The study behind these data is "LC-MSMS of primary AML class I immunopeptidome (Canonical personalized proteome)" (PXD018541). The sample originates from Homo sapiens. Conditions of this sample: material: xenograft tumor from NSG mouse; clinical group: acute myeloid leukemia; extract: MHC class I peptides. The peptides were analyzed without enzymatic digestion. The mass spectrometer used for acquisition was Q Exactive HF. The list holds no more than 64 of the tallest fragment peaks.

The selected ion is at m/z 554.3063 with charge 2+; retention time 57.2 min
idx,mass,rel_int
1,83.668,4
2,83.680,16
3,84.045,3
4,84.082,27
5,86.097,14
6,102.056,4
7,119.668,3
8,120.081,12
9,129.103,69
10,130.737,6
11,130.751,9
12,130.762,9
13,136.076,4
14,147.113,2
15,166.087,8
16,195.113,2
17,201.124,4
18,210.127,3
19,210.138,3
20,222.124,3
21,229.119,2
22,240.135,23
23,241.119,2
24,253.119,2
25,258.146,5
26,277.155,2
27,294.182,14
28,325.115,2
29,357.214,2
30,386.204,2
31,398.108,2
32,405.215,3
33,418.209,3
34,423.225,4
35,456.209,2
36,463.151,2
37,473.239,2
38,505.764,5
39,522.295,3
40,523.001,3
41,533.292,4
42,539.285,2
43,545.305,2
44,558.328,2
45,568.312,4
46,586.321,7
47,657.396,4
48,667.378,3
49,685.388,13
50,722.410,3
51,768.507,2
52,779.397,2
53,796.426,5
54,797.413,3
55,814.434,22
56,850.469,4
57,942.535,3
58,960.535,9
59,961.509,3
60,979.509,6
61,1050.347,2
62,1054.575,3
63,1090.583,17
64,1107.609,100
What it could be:
- KEQSIVEKF - 0.99
Modifications: none
Chemical formula: C50H82N12O16
Error: +0.8 ppm
Bond coverage: 8 of 8
Protein match: N(6)-adenosine-methyltransferase catalytic subunit METTL3 (METTL3, Q86U44)
Protein's organism: Homo sapiens
Stretches of unproven order: none
Annotated peaks:
| m/z | ion |
|---|---|
| 1107.609 | prec |
| 84.082 | immonium K-NH3 |
| 240.135 | b2-H2O |
| 814.434 | b7 |
| 294.182 | y2 |
| 86.097 | immonium L/I |
| 685.388 | b6 |
| 120.081 | immonium F |
| 166.087 | y1 |
| 586.321 | b5 |
| 979.509 | y8 |
| 796.426 | b7-H2O |
| 258.146 | b2 |
| 102.056 | immonium E |
| 423.225 | y3 |
| 850.469 | y7 |
| 657.396 | a6 |
| 568.312 | b5-H2O |
| 522.295 | y4 |
| 797.413 | b7-NH3 |
| 667.378 | b6-H2O |
| 722.410 | y6 |
| 84.045 | immonium E-H2O |
| 961.509 | y8-H2O |
| 405.215 | y3-H2O |
| 942.535 | b8 |
| 473.239 | b4 |
| 558.328 | a5 |
| 277.155 | y2-NH3 |
| 386.204 | b3 |
| 545.305 | prec-H2O++ |
| 241.119 | b2-NH3 |
| 456.209 | b4-NH3 |
| 357.214 | int(VEK) |